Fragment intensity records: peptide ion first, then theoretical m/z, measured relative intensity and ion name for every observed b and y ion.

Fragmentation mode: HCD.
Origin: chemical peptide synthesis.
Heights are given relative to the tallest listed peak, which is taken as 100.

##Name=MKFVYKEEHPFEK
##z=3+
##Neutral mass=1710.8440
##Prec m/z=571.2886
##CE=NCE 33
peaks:
147.113[39.4] y1
260.143[30.9] b2
260.642[2.1] y4++
276.155[17.1] y2
329.171[3.4] y5++
393.693[3.0] y6++
407.211[18.6] b3
423.224[24.2] y3
506.280[1.9] b4
520.277[76.7] y4
522.261[70.5] y8++
596.795[5.2] b9++
603.793[55.4] y9++
645.321[2.1] b10++
653.327[34.1] y10++
657.336[24.5] y5
718.855[4.7] b11++
726.862[100.0] y11++
783.376[5.1] b12++
786.378[19.3] y6
790.909[30.0] y12++
915.421[33.8] y7
1043.516[22.1] y8
1055.523[1.7] b8
1206.579[23.0] y9
1305.647[4.9] y10

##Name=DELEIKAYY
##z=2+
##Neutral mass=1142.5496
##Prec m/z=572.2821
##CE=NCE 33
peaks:
182.081[38.4] y1
245.077[100.0] b2
345.145[12.1] y2
358.161[15.8] b3
416.182[1.8] y3
450.247[1.6] y7++
481.745[0.6] b8++
487.203[18.4] b4
544.277[27.3] y4
600.288[5.2] b5
657.361[24.7] y5
728.383[1.7] b6
786.403[16.0] y6
799.420[13.7] b7
899.487[9.1] y7
962.483[4.3] b8

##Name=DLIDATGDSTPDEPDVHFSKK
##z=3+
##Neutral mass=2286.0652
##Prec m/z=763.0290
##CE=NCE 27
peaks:
147.113[8.1] y1
229.118[82.5] b2
342.202[15.3] b3
362.240[6.4] y3
457.229[10.3] b4
479.261[7.9] y8++
509.308[7.8] y4
528.266[9.3] b5
543.783[3.2] y9++
629.314[10.6] b6
646.367[11.5] y5
649.822[28.5] y11++
700.346[6.7] y12++
743.862[15.4] y13++
745.436[9.8] y6
801.362[15.5] b8
801.376[15.5] y14++
829.886[52.2] y15++
860.462[6.2] y7
880.410[52.9] y16++
915.929[38.3] y17++
957.515[20.3] y8
973.442[100.0] y18++
1029.984[37.3] y19++
1086.558[9.1] y9
1201.585[4.7] y10
1298.638[36.3] y11

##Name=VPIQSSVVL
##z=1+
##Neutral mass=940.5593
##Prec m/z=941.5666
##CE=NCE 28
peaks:
197.128[10.3] b2
231.170[2.3] y2
310.213[7.5] b3
330.239[0.5] y3
438.271[38.0] b4
504.303[0.7] y5
525.303[27.4] b5
612.335[50.5] b6
632.361[9.8] y6
711.404[100.0] b7
745.445[1.1] y7
810.472[59.1] b8
842.498[8.0] y8